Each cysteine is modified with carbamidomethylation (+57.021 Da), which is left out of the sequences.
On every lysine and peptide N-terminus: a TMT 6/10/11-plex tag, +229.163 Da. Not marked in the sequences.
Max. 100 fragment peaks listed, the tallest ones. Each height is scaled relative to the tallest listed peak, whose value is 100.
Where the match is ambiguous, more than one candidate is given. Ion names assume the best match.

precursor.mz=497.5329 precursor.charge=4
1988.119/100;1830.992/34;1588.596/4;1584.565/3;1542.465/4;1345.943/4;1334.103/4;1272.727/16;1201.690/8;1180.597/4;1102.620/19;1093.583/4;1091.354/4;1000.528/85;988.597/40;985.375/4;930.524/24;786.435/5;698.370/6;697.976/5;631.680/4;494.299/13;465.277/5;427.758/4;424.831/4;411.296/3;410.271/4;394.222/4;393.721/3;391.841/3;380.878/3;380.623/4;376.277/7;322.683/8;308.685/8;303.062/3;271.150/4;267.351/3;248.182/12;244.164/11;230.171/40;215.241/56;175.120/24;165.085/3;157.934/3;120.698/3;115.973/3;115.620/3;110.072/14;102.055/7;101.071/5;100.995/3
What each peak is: 175.120 is y1+ +R | 494.299 is y6++ | 1102.620 is y7+ +D | 1201.690 is y8+ +V | 1272.727 is y9+ +A | 322.683 is b3++ +REE | 786.435 is b5+ +AA | 393.721 is b5++ | 1000.528 is b7+ +VD | 698.370 is b4-NH3+ | 101.071 is imm. Q | 102.055 is imm. E | 230.171 is whole tag
Candidate: REEAAVDAQQQKR
How sure: 0.99
Matched intensity: 37% | Backbone bonds with an ion: 6 of 12 | Order not shown by the fragments: R1-E3, A8-K12

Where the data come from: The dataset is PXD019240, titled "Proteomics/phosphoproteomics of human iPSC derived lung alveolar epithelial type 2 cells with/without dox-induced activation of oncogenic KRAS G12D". The specimen is from Homo sapiens. Sample conditions: strain: iPSC line with NKX2-1 GFP and SFTPC tdTomato reporters; material: iPSC-derived alveolar epithelial type 2 cells; genotype: doxycycline-inducible KRAS G12D in AAVS1; extract: whole proteome; tmt mix: doxycycline vs vehicle. Digested with trypsin. The mass spectrometer was Q Exactive HF-X. The peak lists were processed by MaxQuant, which moves fragments of known charge to their 1+ m/z.